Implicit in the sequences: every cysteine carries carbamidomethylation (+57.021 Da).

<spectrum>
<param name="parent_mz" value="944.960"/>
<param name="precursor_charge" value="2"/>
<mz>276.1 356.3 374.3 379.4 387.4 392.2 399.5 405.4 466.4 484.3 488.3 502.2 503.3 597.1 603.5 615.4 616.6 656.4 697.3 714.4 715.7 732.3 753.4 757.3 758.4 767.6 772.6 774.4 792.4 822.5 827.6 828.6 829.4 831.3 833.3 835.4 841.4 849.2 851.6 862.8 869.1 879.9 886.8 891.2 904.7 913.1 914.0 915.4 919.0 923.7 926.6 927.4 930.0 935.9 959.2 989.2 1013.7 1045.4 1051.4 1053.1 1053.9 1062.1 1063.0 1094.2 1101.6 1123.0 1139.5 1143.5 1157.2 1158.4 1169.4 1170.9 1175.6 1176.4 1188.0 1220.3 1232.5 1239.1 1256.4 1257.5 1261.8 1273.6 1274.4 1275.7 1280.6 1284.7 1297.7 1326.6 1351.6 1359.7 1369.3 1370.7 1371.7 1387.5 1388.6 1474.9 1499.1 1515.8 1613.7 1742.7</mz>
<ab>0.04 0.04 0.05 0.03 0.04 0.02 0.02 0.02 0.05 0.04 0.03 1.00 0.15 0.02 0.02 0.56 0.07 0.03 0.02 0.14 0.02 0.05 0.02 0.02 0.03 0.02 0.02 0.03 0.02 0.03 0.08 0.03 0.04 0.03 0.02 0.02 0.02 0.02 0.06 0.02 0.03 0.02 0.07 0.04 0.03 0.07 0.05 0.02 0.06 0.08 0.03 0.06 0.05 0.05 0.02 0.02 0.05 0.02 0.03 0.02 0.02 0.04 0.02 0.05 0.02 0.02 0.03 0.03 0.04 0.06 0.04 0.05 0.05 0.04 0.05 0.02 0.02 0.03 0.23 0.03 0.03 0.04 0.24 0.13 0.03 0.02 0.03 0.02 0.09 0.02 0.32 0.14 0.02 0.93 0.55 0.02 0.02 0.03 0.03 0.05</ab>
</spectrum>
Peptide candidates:
1. SSAELDEGSWLVIPEEK - 99%
Modifications: none
Elemental formula: C83H129N19O31
Share of listed intensity explained: 61%
Bonds covered: 9 of 16
From protein: Uncharacterized protein (M408DRAFT_108230, A0A0C3BCJ4)
Protein positions: 132-148
Taxon: Serendipita vermifera
Observed mass: 1887.905 Da
Residues the ladder does not order: S1-A3, E4-L5, D6-E7, G8-W10, P14-E15
Matched peaks:
y2 276.1
y4-H2O 484.3
b5 488.3
y4 502.2
y4 M+1 503.3
y5 615.4
y5 M+1 616.6
y6 714.4
b7 732.3
y14++ 822.5
y7 827.6
y7 M+1 828.6
b11 1175.6
b11 M+1 1176.4
b12-H2O 1256.4
b12-H2O M+1 1257.5
b12 1274.4
a13 1359.7
b13-NH3 1370.7
b13-NH3 M+1 1371.7
b13 1387.5
b13 M+1 1388.6
b15 1613.7
b16 1742.7

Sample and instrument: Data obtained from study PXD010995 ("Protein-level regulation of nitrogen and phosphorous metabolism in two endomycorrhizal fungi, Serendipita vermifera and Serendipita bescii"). The specimen is from Serendipita vermifera MAFF 305830. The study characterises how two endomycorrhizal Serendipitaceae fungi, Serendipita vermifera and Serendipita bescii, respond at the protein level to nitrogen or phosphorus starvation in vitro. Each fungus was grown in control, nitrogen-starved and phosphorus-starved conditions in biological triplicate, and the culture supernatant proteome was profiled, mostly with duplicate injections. Experimental condition: method: 2D LC-MS/MS, LTQ Orbitrap. Digestion: trypsin. The fragment scans are low resolution (about ±0.5 m/z).